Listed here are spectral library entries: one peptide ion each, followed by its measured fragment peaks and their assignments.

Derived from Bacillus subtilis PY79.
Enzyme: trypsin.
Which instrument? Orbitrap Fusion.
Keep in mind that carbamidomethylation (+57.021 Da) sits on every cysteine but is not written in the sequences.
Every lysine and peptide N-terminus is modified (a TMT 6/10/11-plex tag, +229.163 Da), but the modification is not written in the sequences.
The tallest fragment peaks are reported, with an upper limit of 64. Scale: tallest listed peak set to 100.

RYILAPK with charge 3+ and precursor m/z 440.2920
<pre>
259.26	100
473.33	60 <y2>
747.51	39 <a4>
1318.87	35 <precursor>
376.28	30 <y1>
645.40	26 <b3-NH3>
634.43	25 <a3>
230.17	24 <tag ion>
532.31	23 <b2-NH3>
1161.74	22
775.51	21 <b4>
818.55	21 <a5>
386.27	16 <b1>
248.18	16
846.54	16 <b5>
521.34	15 <a2>
617.40	13
549.34	13 <b2>
758.48	12 <b4-NH3>
544.37	10 <y3>
631.39	9
1002.61	9
662.42	8 <b3>
1004.61	8
369.25	8
315.20	7
961.61	7
580.87	7
504.32	6
331.22	5
331.72	5 <b3 2+>
829.52	5 <b5-NH3>
344.25	5
462.29	4
1143.72	4
110.07	4
136.08	4 <imm. Y>
298.18	4
437.29	4
176.16	3
188.16	3
387.76	3
657.45	3 <y4>
218.15	3
986.58	3
783.55	2
280.22	2
661.43	2
732.44	2
309.23	2
274.68	2
730.48	2
156.12	2
315.26	2
120.08	2
774.52	1
960.62	1
930.62	1
575.38	1
229.17	1
759.51	1
247.20	1
175.12	1
933.59	1 <y6>
</pre>
Estimated probability: 99%

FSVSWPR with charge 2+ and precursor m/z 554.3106
<pre>
259.26	100
1107.62	95 <precursor>
949.49	70
650.37	37 <b4>
230.17	35 <tag ion>
255.15	22 <y2-NH3>
317.18	16
1501.93	13
563.34	13 <b3>
248.18	11
731.39	11 <y6>
464.27	10 <b2>
808.46	10 <a5>
632.36	10 <b4-H2O>
878.46	10
932.47	9
775.49	8
175.12	8 <y1>
272.17	8 <y2>
836.45	7 <b5>
387.75	6
377.24	6 <b1>
343.26	6
315.26	6
818.44	5 <b5-H2O>
535.35	5 <a3>
188.16	4
140.08	4
176.16	4
158.09	4 <y1-NH3>
622.38	4 <a4>
349.24	4 <a1>
441.23	3 <y3-NH3>
886.57	3
110.07	3
616.36	3
1427.92	3
644.35	3 <y5>
1316.80	3
790.45	3
376.28	3
544.37	3
212.14	2
387.25	2
931.48	2
545.29	2 <y4>
115.09	2
442.32	2
657.46	2
458.25	2 <y3>
416.23	2
1077.61	2
112.09	2 <imm. R-NH3>
885.57	2
1484.91	2
707.40	2
175.09	2
120.08	2 <imm. F>
774.48	2
424.20	2
1370.90	2
1217.74	1
919.48	1
543.37	1
</pre>
Estimated probability: 99%